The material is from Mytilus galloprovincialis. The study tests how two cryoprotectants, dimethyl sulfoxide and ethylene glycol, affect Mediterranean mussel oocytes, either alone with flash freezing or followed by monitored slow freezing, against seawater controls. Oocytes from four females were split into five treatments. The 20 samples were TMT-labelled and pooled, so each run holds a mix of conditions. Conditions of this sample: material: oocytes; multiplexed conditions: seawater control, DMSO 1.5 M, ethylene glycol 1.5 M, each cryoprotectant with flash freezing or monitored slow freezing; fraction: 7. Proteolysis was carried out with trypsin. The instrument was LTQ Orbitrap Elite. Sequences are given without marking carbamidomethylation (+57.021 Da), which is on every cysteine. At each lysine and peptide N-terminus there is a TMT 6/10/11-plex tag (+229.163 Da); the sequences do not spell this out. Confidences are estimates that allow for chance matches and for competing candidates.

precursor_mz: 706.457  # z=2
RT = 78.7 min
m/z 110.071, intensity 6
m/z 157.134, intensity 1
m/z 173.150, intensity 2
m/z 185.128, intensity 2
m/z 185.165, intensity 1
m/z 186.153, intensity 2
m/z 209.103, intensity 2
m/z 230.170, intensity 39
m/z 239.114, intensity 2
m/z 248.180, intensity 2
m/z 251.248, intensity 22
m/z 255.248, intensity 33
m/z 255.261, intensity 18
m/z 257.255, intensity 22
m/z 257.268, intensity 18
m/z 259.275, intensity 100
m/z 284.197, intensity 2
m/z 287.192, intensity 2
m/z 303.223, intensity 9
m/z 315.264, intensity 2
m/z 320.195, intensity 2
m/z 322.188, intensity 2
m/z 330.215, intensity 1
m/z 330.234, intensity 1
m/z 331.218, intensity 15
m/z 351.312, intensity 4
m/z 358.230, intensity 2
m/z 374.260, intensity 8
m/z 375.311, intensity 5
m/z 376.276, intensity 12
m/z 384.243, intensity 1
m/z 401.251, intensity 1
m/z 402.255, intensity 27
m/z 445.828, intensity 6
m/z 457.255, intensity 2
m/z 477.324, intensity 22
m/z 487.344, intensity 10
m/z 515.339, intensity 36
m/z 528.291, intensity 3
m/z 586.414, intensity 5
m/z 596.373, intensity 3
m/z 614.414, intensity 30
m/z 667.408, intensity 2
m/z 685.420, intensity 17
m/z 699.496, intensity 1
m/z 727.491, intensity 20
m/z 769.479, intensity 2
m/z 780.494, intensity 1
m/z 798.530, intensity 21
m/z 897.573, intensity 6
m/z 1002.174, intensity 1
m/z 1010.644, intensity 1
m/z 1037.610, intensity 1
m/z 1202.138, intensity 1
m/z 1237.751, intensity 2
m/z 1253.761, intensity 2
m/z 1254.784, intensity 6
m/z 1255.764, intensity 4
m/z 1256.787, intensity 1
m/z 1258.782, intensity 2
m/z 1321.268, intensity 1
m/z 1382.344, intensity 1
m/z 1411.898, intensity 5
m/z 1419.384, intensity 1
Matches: {"TAIVIAHTK": "90%"}
Modifications: only the fixed ones; Chemical formula: C59[13C]8H116N14[15N]2O16; Theoretical neutral mass: 1410.8964 Da; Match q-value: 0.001; Measured neutral mass: 1410.899 Da; Stretches of unproven order: none
Peak labels: 110.071 imm. H, 157.134 internal AI-CO, 185.128 internal AI, 209.103 internal AH, 230.170 whole tag, 239.114 internal HT, 284.197 internal AIV, 303.223 a1, 322.188 internal IAH, 331.218 b1, 374.260 a2, 376.276 y1, 384.243 b2-H2O, 402.255 b2, 477.324 y2, 487.344 a3, 515.339 b3, 586.414 a4, 596.373 y3-H2O, 614.414 b4, 667.408 y4-H2O, 685.420 y4, 699.496 a5, 727.491 b5, 780.494 y5-H2O, 798.530 b6, 897.573 y6, 1411.898 precursor